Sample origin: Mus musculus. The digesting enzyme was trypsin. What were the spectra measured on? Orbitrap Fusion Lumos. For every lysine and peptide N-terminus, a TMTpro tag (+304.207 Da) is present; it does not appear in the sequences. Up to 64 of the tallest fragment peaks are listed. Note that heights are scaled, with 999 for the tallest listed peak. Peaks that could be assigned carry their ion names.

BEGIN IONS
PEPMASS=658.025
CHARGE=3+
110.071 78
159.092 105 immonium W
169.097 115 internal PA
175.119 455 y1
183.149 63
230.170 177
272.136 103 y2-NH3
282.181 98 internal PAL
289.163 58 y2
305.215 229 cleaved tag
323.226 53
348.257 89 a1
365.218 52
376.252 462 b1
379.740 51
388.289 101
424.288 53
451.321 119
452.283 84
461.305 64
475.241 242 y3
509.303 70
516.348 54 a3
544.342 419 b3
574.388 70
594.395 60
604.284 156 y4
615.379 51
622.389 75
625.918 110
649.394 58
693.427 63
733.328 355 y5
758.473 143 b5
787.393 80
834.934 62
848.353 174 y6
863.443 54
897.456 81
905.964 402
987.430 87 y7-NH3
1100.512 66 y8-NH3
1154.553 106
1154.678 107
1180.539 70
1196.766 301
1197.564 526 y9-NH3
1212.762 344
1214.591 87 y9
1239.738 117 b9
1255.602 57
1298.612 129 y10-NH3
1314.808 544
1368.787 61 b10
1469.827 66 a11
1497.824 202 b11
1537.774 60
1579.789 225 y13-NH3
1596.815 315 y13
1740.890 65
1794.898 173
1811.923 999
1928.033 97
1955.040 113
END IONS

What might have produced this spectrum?
APALTPIRDEEWNR - very high, 99%

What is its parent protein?
Lipolysis-stimulated lipoprotein receptor (Lsr, Q99KG5), residues 392 to 405.

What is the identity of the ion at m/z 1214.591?
Peak at m/z 1214.591, assigned y9: the last 9 residues (PIRDEEWNR), charge 1+.

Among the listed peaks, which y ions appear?
y1, y2, y3, y4, y5, y6, y9 and y13.

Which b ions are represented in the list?
b1, b3, b5, b9, b10 and b11.